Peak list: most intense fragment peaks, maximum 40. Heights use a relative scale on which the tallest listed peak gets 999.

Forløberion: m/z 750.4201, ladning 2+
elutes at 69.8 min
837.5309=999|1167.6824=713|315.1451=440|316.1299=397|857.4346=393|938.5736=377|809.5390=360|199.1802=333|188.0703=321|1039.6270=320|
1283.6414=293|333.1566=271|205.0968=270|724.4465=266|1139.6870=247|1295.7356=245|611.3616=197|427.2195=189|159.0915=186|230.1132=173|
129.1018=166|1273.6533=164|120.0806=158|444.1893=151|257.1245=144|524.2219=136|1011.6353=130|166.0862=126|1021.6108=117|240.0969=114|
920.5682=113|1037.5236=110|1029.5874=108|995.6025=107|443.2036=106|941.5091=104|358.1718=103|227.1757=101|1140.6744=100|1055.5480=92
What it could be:
- LINNRLITTQQW | 99%
Modified residues: none
Mass error: +0.0 ppm
Bonds covered: 8 of 11
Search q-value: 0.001
Protein match: ATP synthase F(0) complex subunit a (MT-ATP6, P00846)
Taxon: Homo sapiens
Precursor neutral mass: 1498.826 Da
Ion assignments: 205.0968 -> y1, 333.1566 -> y2, 1273.6533 -> y10, 227.1757 -> b2, 611.3616 -> b5, 724.4465 -> b6, 837.5309 -> b7, 938.5736 -> b8, 1039.6270 -> b9, 1167.6824 -> b10, 1295.7356 -> b11, 315.1451 -> y2-18, 316.1299 -> y2-17, 443.2036 -> y3-18, 444.1893 -> y3-17, 920.5682 -> b8-18, 1021.6108 -> b9-18, 199.1802 -> a2, 809.5390 -> a7, 1011.6353 -> a9, 1139.6870 -> a10, 230.1132 -> int. TQ, 257.1245 -> int. QQ, 358.1718 -> int. TQQ, 159.0915 -> imm. W

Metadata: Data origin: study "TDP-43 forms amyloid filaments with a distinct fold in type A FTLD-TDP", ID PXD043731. Sample: Homo sapiens. The protease used was chymotrypsin. Spectra were recorded on Orbitrap Eclipse using HCD fragmentation.